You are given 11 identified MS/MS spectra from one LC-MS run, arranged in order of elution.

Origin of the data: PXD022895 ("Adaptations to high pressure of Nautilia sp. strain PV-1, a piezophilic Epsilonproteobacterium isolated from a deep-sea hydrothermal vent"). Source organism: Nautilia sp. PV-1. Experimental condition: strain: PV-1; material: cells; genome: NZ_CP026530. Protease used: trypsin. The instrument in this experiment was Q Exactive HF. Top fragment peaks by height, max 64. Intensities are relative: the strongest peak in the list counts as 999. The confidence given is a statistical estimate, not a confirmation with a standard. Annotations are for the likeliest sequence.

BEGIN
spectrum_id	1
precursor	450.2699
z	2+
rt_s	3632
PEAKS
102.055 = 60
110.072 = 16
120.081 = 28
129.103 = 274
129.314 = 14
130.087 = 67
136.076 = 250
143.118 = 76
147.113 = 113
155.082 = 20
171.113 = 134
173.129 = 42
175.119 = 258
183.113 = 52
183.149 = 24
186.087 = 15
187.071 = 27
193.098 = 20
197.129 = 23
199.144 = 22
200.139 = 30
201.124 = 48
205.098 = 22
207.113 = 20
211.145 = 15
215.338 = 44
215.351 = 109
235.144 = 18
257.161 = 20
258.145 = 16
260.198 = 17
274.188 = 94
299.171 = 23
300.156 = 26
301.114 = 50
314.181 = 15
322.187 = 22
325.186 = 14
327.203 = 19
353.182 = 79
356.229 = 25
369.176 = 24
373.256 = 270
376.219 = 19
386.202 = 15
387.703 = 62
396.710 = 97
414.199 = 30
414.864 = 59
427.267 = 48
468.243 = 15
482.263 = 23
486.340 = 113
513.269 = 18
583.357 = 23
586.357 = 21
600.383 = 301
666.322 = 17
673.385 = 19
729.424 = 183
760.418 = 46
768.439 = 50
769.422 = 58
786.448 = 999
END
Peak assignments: 175.119 -> y1 +R, 274.188 -> y2 +V, 373.256 -> y3 +V, 486.340 -> y4 +I, 600.383 -> y5 +N, 729.424 -> y6 +E, 786.448 -> y7 +G, 171.113 -> b2 +IG, 300.156 -> b3 +E, 414.199 -> b4 +N, 257.161 -> y2-NH3, 356.229 -> y3-NH3, 583.357 -> y5-NH3, 768.439 -> y7-H2O, 769.422 -> y7-NH3, 143.118 -> a2, 386.202 -> a4, 187.071 -> int GE, 199.144 -> int VV, 301.114 -> int GEN, 327.203 -> int NIV, 102.055 -> imm. E
Peptide call: IGENIVVR, confident
Mass error: +1.8 ppm; Source protein: Elongation factor Ts (tsf, B9L8B2); Protein positions: 134-141

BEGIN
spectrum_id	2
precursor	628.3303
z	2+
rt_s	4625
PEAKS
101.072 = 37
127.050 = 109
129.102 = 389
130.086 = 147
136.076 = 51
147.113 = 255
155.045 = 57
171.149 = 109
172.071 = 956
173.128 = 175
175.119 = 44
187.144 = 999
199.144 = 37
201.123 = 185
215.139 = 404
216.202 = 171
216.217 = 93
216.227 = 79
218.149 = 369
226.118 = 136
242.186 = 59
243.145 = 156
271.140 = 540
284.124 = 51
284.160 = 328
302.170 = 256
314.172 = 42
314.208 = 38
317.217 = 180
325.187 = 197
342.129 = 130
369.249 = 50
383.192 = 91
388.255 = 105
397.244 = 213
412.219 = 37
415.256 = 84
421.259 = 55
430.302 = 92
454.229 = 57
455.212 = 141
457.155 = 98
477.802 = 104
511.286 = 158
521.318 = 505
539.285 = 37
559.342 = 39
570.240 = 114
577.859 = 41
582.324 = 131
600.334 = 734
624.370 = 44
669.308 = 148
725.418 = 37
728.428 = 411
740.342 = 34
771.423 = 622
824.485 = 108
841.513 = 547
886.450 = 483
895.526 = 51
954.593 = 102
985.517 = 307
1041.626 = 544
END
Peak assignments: 147.113 -> y1 +K, 218.149 -> y2 +A, 317.217 -> y3 +V, 430.302 -> y4 +I, 559.342 -> y5 +E, 771.423 -> y7 +PD, 886.450 -> y8 +D, 985.517 -> y9 +V, 172.071 -> b2 +GN, 271.140 -> b3 +V, 129.102 -> y1-H2O, 130.086 -> y1-NH3, 201.123 -> y2-NH3, 155.045 -> b2-NH3, 243.145 -> a3, 314.172 -> int VVD, 342.129 -> int PDE, 455.212 -> int PDEI, 457.155 -> int DPDE
Peptide call: GNVVDPDEIVAK, confident
Mass error: +0.4 ppm; Source protein: Leucine--tRNA ligase (leuS, B9L687); Protein positions: 593-604
Further peaks fit a co-eluting peptide: TLSIIKPDAVAK [z=2] - 215.139 -> b2, 302.170 -> b3, 388.255 -> y4, 415.256 -> b4, 600.334 -> y6, 728.428 -> y7, 841.513 -> y8, 954.593 -> y9, 1041.626 -> y10

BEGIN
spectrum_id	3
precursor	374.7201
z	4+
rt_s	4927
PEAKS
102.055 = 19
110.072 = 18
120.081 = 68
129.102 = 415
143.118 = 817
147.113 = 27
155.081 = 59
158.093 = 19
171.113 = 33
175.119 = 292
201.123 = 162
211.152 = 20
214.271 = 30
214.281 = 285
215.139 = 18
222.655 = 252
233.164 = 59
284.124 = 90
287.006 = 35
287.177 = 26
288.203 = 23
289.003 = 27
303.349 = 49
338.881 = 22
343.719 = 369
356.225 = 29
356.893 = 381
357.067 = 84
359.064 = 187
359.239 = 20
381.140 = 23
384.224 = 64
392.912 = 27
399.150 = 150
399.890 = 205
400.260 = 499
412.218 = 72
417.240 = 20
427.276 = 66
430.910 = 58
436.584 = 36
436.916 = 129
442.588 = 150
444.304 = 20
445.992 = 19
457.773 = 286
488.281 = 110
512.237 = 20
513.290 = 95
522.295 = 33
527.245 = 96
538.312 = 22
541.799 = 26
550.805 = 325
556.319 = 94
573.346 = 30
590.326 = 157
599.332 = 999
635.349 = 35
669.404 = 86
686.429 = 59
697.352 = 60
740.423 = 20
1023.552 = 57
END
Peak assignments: 175.119 -> y1 +R, 444.304 -> y3 +LR, 222.655 -> y3^2, 573.346 -> y4 +E, 287.177 -> y4^2, 686.429 -> y5 +L, 343.719 -> y5^2, 400.260 -> y6^2 +I, 457.773 -> y7^2 +D, 522.295 -> y8^2 +E, 550.805 -> y9^2 +G, 599.332 -> y10^2 +P, 399.890 -> y10^3, 442.588 -> y11^3 +K, 171.113 -> b2 +GI, 697.352 -> b7, 158.093 -> y1-NH3, 427.276 -> y3-NH3, 556.319 -> y4-NH3, 669.404 -> y5-NH3, 513.290 -> y8-H2O^2, 541.799 -> y9-H2O^2, 590.326 -> y10-H2O^2, 143.118 -> a2, 155.081 -> int PG, 284.124 -> int PGE, 399.150 -> int PGED, 412.218 -> int KPGE, 512.237 -> int PGEDI, 102.055 -> imm. E
Peptide call: GIKPGEDILELRR, confident
Mass error: -0.4 ppm; Source protein: Fumarate reductase iron-sulfur subunit (NAMH_1124, B9LA63); Protein positions: 221-233

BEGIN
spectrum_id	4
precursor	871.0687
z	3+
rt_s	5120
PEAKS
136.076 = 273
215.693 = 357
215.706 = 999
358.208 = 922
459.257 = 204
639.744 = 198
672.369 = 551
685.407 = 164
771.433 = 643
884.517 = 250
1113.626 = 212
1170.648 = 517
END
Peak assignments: 358.208 -> y3 +PNK, 459.257 -> y4 +T, 672.369 -> y7 +GGV, 771.433 -> y8 +V, 884.517 -> y9 +I, 1113.626 -> y11 +TQ, 1170.648 -> y12 +G, 639.744 -> b11^2, 136.076 -> imm. Y
Peptide call: EGTFHAEQC[Carbamidomethyl]M[Oxidation]AYGTQIVGGVTPNK, probable
Mass error: -0.0 ppm; Source protein: Succinate--CoA ligase [ADP-forming] subunit alpha (sucD, B9L5I5); Protein positions: 20-43

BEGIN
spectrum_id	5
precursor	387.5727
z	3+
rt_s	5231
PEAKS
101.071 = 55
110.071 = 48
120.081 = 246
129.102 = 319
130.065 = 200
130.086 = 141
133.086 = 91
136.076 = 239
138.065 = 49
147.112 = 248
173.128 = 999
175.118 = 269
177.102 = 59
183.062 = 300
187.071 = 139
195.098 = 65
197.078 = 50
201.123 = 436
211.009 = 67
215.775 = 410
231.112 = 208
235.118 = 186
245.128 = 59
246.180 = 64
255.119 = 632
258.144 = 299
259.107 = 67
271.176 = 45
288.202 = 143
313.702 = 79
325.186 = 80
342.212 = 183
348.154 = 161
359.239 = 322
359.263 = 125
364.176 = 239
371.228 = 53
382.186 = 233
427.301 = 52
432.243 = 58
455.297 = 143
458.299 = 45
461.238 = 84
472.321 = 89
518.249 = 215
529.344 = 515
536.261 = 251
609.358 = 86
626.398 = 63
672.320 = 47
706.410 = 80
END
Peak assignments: 147.112 -> y1 +K, 246.180 -> y2 +V, 359.263 -> y3 +L, 609.358 -> y5 +SY, 706.410 -> y6 +P, 342.212 -> b3 +KVN, 455.297 -> b4 +I, 129.102 -> y1-H2O, 130.086 -> y1-NH3, 325.186 -> b3-NH3, 427.301 -> a4, 136.076 -> imm. Y
Peptide call: KVNIPSYLVK, probable
Mass error: -0.2 ppm; Source protein: Small ribosomal subunit protein uS4 (rpsD, B9L6T8); Protein positions: 131-140

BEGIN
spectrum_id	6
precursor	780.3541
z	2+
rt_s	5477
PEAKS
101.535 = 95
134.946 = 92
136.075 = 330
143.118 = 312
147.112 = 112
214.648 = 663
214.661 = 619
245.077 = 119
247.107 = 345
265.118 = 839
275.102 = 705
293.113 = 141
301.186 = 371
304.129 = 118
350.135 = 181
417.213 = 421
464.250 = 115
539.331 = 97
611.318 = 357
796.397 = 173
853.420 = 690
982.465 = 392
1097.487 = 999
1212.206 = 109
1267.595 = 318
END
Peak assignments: 147.112 -> y1 +K, 301.186 -> y3 +GP, 464.250 -> y4 +Y, 611.318 -> y5 +F, 796.397 -> y8 +GGA, 853.420 -> y9 +G, 982.465 -> y10 +E, 1097.487 -> y11 +D, 1267.595 -> y13 +GI, 293.113 -> b2 +EY, 350.135 -> b3 +G, 275.102 -> b2-H2O, 265.118 -> a2, 245.077 -> int DE, 136.075 -> imm. Y
Peptide call: EYGIDEGGGAFYGPK, confident
Mass error: -0.2 ppm; Source protein: Threonine--tRNA ligase (thrS, B9L5U7); Protein positions: 426-440

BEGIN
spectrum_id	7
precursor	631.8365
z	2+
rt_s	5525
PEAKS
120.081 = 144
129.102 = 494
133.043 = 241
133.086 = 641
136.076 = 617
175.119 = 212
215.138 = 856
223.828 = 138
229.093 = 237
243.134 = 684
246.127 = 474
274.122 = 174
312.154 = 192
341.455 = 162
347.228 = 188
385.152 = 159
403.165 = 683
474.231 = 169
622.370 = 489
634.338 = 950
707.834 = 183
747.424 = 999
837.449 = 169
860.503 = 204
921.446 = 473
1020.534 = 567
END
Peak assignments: 347.228 -> y3 +ISK, 634.338 -> y6 +ATD, 747.424 -> y7 +I, 860.503 -> y8 +I, 1020.534 -> y9 +C[Carbamidomethyl], 243.134 -> b2 +IE, 403.165 -> b3 +C[Carbamidomethyl], 129.102 -> y1-H2O, 385.152 -> b3-H2O, 215.138 -> a2, 246.127 -> int C[Carbamidomethyl]I-CO, 274.122 -> int C[Carbamidomethyl]I, 133.043 -> imm. C(cam)
Peptide call: IEC[Carbamidomethyl]IIATDISK, confident
Mass error: -0.3 ppm; Source protein: 1-(5-phosphoribosyl)-5-[(5-phosphoribosylamino)methylideneamino] imidazole-4-carboxamide isomerase (hisA, B9L7G2); Protein positions: 158-168

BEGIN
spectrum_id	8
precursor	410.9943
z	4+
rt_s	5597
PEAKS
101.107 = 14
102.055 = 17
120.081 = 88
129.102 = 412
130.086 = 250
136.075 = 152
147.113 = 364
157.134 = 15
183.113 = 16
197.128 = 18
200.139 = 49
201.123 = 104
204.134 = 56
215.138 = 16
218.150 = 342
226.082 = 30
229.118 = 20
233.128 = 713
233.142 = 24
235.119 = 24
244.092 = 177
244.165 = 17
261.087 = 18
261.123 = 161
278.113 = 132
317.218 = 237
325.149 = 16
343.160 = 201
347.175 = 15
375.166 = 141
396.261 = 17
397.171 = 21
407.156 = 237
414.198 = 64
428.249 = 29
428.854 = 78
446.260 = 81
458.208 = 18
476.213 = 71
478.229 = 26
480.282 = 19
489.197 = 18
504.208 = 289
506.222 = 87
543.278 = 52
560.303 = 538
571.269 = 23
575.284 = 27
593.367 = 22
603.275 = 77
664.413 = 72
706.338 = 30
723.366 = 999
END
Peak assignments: 147.113 -> y1 +K, 204.134 -> y2 +G, 317.218 -> y3 +I, 664.413 -> y6 +PHL, 347.175 -> b3 +KM[Oxidation]A, 129.102 -> y1-H2O, 130.086 -> y1-NH3, 396.261 -> b4-CH4SO, 101.107 -> a1, 102.055 -> imm. E, 120.081 -> imm. F
Peptide call: KM[Oxidation]ALELFKPHLIGK, probable
Mass error: -0.2 ppm; Source protein: DNA-directed RNA polymerase subunit beta' (rpoC, B9L7J7); Protein positions: 375-388

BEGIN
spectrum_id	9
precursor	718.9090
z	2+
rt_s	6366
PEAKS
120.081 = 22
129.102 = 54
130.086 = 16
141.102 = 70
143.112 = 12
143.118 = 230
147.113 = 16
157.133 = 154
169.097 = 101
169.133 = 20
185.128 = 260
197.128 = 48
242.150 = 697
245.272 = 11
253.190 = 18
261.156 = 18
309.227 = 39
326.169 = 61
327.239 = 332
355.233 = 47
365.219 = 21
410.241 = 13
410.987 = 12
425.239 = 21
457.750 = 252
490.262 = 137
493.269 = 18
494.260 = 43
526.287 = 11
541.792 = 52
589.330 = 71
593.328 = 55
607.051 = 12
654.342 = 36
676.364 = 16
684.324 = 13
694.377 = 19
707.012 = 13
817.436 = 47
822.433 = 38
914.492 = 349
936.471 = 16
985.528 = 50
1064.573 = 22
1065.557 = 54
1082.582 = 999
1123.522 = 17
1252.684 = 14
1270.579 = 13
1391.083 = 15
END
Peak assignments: 147.113 -> y1 +K, 261.156 -> y2 +N, 490.262 -> y4 +TQ, 589.330 -> y5 +V, 817.436 -> y7 +VE, 914.492 -> y8 +P, 457.750 -> y8^2, 985.528 -> y9 +A, 493.269 -> y9^2, 1082.582 -> y10 +P, 541.792 -> y10^2, 1252.684 -> y12 +GI, 185.128 -> b2 +AL, 242.150 -> b3 +G, 355.233 -> b4 +I, 129.102 -> y1-H2O, 130.086 -> y1-NH3, 1064.573 -> y10-H2O, 1065.557 -> y10-NH3, 157.133 -> a2, 327.239 -> a4, 141.102 -> int PA-CO, 169.097 -> int PA, 169.133 -> int PV-CO, 197.128 -> int PV, 326.169 -> int PVE, 365.219 -> int PAPV, 425.239 -> int PVEV, 494.260 -> int PAPVE, 526.287 -> int PVEVT, 593.328 -> int PAPVEV, 654.342 -> int PVEVTQ
Peptide call: ALGIPAPVEVTQNK, confident
Mass error: -0.0 ppm; Source protein: Hydroxylamine reductase (hcp, B9LA15); Protein positions: 135-148

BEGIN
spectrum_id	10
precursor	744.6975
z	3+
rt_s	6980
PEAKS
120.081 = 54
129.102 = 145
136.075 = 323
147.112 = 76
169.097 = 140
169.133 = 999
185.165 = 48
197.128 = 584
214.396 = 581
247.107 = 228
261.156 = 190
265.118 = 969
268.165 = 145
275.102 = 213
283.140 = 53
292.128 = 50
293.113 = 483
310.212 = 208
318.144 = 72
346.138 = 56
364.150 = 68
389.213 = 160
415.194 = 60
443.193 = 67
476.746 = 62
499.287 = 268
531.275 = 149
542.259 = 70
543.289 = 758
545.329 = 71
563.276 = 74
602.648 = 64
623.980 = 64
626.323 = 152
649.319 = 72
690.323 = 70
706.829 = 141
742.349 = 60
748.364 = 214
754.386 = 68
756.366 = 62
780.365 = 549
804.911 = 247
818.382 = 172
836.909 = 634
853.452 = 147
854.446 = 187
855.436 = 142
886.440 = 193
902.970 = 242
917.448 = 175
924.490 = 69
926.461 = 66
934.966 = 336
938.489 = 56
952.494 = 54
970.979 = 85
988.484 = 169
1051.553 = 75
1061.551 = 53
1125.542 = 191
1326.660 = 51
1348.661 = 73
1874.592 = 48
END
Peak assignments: 147.112 -> y1 +K, 261.156 -> y3 +GG, 389.213 -> y5 +GA, 543.289 -> y7 +PG, 690.323 -> y8 +M[Oxidation], 818.382 -> y9 +Q, 917.448 -> y10 +V, 988.484 -> y11 +A, 1125.542 -> y12 +H, 563.276 -> y12^2, 649.319 -> y14^2 +AT, 706.829 -> y15^2 +D, 780.365 -> y16^2 +F, 836.909 -> y17^2 +I, 886.440 -> y18^2 +V, 934.966 -> y19^2 +P, 293.113 -> b2 +EY, 364.150 -> b3 +A, 129.102 -> y1-H2O, 626.323 -> y8-CH4SO, 754.386 -> y9-CH4SO, 853.452 -> y10-CH4SO, 924.490 -> y11-CH4SO, 1061.551 -> y12-CH4SO, 531.275 -> y12-CH4SO^2, 1348.661 -> y15-CH4SO, 748.364 -> y16-CH4SO^2, 804.911 -> y17-CH4SO^2, 854.446 -> y18-CH4SO^2, 902.970 -> y19-CH4SO^2, 926.461 -> y19-NH3^2, 275.102 -> b2-H2O, 346.138 -> b3-H2O, 443.193 -> b4-H2O, 542.259 -> b5-H2O, 265.118 -> a2, 169.097 -> int AP, 169.133 -> int PV-CO, 197.128 -> int PV, 268.165 -> int APV, 283.140 -> int PGGA, 310.212 -> int PVI, 120.081 -> imm. F, 136.075 -> imm. Y
Peptide call: EYAPVIFDATHAVQM[Oxidation]PGGAGGK, confident
Mass error: +1.1 ppm; Source protein: 2-dehydro-3-deoxyphosphooctonate aldolase (kdsA, B9L728); Protein positions: 180-201

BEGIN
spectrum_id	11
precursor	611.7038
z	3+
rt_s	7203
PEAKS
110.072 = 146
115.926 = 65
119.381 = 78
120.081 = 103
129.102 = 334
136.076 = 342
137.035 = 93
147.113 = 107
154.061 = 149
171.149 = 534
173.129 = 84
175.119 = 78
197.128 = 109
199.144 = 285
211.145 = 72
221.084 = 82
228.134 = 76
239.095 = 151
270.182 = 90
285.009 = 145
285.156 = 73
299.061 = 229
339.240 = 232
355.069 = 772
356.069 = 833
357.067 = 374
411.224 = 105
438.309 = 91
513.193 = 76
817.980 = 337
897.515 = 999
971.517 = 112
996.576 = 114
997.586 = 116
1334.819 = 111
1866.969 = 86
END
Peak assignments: 175.119 -> y1 +R, 897.515 -> y9, 996.576 -> y10 +V, 1334.819 -> y13 +PIK, 817.980 -> y17^2, 199.144 -> b2 +VV, 270.182 -> b3 +A, 171.149 -> a2, 339.240 -> int PIK, 438.309 -> int PIKV, 997.586 -> y10 M+1
Peptide call: VVATGAPIKVPVGEAVLGR, probable
Mass error: +0.7 ppm; Source protein: ATP synthase subunit beta (atpD, B9L7Y7); Protein positions: 71-89